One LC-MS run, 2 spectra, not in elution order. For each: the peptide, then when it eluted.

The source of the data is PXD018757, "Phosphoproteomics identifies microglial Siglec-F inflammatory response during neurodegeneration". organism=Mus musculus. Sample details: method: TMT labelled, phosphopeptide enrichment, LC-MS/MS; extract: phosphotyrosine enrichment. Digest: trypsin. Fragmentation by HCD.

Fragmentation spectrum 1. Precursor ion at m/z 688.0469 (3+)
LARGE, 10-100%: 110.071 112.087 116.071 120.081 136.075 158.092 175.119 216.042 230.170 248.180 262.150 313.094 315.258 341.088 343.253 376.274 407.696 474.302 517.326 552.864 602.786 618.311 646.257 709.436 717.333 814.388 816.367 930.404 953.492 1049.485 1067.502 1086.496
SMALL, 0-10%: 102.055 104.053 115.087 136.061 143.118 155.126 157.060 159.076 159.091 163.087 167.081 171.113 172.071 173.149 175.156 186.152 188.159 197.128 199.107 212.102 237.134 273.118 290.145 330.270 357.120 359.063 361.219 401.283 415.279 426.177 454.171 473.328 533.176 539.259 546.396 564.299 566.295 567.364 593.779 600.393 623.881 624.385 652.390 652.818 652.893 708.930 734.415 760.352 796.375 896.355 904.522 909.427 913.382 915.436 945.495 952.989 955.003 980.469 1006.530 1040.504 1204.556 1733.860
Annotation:
- 102.06: E immonium
- 112.09: R-17 immonium
- 120.08: F immonium
- 136.08: Y immonium
- 158.09: y1-17
- 175.12: y1
- 216.04: Y(ph) immonium
- 230.17: tag ion
- 273.12: y2-17
- 290.15: y2
- 315.26: a1
- 343.25: b1
- 415.28: b3^2+
- 517.33: b5^2+
- 533.18: y3
- 623.88: b7^2+
- 624.39: b7^2+ isotope
- 646.26: y4
- 652.39: b8^2+
- 652.89: b8^2+ isotope
- 708.93: b9^2+
- 816.37: y6
- 913.38: y7-17
- 930.40: y7
- 1086.50: y9
What it could be:
1) (tmt)-LK(tmt)EFGVNGLIY(ph)DR (confidence 0.99)
RT: 147.5 min

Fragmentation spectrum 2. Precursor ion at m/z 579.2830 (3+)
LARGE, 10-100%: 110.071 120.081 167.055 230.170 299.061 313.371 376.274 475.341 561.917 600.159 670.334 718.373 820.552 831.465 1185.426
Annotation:
- 110.07: H immonium
- 230.17: tag ion
- 376.27: y1
- 475.34: y2
- 670.33: b5-98
- 718.37: y3
- 831.47: y4
What it could be:
1) (tmt)-GS(ph)QEGHIY(ph)VK(tmt) (confidence 0.99)
RT: 92.3 min